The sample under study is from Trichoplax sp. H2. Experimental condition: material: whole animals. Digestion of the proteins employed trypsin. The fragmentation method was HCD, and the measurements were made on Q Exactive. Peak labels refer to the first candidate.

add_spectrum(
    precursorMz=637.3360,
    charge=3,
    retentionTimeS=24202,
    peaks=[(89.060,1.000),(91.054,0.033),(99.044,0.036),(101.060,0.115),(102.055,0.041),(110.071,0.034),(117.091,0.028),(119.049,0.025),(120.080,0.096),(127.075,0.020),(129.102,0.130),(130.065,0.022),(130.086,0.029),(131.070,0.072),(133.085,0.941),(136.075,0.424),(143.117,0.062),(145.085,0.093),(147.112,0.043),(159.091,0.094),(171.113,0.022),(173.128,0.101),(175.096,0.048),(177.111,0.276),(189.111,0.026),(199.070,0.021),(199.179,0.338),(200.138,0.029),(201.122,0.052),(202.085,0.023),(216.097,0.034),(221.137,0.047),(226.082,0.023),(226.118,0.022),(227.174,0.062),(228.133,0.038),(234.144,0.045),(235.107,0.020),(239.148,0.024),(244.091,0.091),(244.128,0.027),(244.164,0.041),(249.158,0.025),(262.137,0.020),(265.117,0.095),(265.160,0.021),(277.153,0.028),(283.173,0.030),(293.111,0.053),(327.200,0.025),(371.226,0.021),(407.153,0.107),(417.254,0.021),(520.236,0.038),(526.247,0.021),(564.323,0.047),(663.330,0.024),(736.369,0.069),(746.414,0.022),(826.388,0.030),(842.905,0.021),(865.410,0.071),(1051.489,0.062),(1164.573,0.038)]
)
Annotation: E immonium 102.055, F immonium 120.080, y1-H2O 129.102, y1-NH3 130.086, Y immonium 136.075, y1 147.112, W immonium 159.091, a2 199.179, b2 227.174, int. NEY 407.153, y4 417.254, int. INEY 520.236, y9^2+ 526.247, y5 564.323, y7 736.369, y8 865.410, y9 1051.489, y10 1164.573
Suggested sequence: LINEYLLWEGDFGGRK, good, 90%
Modified residues: none | Precursor mass error: +6.7 ppm | Intensity explained: 31% | Cleavages seen: 8 of 15 | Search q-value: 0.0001 | Source protein: Elongation factor 1-gamma (TRIADDRAFT_63207, B3RJK0) | Measured neutral mass: 1908.986 Da | Residues the ladder does not order: N3-L6, G10-D11, G13-R15